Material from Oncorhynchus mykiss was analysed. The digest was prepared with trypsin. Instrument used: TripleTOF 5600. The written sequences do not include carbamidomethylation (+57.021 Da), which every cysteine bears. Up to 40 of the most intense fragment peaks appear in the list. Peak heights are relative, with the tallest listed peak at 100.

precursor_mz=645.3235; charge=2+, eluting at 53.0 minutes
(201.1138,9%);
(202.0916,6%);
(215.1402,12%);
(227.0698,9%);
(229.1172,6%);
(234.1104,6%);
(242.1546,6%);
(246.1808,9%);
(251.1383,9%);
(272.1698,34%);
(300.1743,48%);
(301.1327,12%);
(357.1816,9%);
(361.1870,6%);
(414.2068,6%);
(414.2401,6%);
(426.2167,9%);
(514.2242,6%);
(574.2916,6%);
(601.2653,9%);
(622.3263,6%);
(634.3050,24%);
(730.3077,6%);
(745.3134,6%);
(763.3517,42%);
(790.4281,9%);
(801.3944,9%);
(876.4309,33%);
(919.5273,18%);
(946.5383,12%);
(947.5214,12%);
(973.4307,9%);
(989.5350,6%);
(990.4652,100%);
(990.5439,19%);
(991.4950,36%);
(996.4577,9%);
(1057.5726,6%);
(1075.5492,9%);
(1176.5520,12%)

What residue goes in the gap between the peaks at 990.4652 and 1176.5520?
Observed 186.0868, residue mass 186.0793, matched to tryptophan (W).

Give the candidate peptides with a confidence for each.
LWNLESGDEVK (99%)

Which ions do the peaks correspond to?
internal EV 229.1172, y2+ 246.1808, b2+ 300.1743, b3+ 414.2068, y6+ 634.3050, y7+ 763.3517, y8+ 876.4309, y9-NH3+ 973.4307, y9+ 990.4652, y10+ 1176.5520

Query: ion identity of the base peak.
That's y9+ at m/z 990.4652, in other words the last 9 residues (NLESGDEVK), charge 1+.

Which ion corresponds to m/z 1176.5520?
Identity of m/z 1176.5520: y10+ - the last 10 residues (WNLESGDEVK), charge 1+.

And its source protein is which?
Coronin (LOC110487009, A0A8K9X4C4), residues 953 to 963; the same sequence is also encoded elsewhere (other genes: 2).